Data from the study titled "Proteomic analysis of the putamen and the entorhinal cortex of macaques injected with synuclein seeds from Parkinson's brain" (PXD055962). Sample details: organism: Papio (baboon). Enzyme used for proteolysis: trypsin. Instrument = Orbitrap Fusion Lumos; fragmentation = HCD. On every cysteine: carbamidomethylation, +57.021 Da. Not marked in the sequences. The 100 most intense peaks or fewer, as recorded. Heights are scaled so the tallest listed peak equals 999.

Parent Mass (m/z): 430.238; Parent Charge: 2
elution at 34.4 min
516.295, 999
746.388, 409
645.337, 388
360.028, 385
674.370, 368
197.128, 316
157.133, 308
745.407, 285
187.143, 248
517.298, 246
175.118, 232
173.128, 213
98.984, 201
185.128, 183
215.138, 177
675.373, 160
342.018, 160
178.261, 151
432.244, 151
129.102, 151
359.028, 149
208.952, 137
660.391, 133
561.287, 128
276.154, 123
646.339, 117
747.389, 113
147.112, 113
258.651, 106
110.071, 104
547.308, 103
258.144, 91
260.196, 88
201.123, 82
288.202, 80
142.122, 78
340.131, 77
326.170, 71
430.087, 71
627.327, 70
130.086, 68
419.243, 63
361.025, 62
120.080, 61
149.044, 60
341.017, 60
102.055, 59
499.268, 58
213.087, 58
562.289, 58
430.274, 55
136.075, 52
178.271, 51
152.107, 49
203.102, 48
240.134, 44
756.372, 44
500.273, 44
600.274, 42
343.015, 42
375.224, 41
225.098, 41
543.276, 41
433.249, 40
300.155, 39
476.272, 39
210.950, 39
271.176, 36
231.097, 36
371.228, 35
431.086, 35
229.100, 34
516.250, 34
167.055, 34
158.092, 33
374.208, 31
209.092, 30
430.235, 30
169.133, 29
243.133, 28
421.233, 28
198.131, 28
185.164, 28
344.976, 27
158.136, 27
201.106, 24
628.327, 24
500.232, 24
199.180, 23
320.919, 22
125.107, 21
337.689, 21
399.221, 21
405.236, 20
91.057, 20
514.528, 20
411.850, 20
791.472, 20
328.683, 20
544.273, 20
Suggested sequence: LTEPMIR (99%)
Modifications: none
Formula: C37H66N10O11S
Monoisotopic mass: 858.4633 Da
Explained intensity: 39%
Cleavages seen: 6 of 6
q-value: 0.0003
Source protein: NADH-ubiquinone oxidoreductase 75 kDa subunit, mitochondrial (NDUFS1, A0A2I3LY04)
Protein positions: 316-322
Precursor neutral mass: 858.461 Da
Stretches of unproven order: none
Matched peaks:
imm E: 102.055
y1-NH3: 158.092
y1: 175.118
a2: 187.143
b2-H2O: 197.128
b2-H2O M+1: 198.131
b2: 215.138
y4^2: 258.651
y2-NH3: 271.176
y2: 288.202
b3-H2O: 326.170
y3: 419.243
precursor-H2O^2: 421.233
precursor^2: 430.235
y4-NH3: 499.268
y4: 516.295
y4 M+1: 517.298
y5-H2O: 627.327
y5-H2O M+1: 628.327
y5: 645.337
y5 M+1: 646.339
y6: 746.388
y6 M+1: 747.389
Another precursor seems to contribute: LALEGVEK/2 at m/z 429.75, with y1 147.112, b2 185.128, y2 276.154, y3 375.224, y4 432.244, y5 561.287, y6 674.370, y7 745.407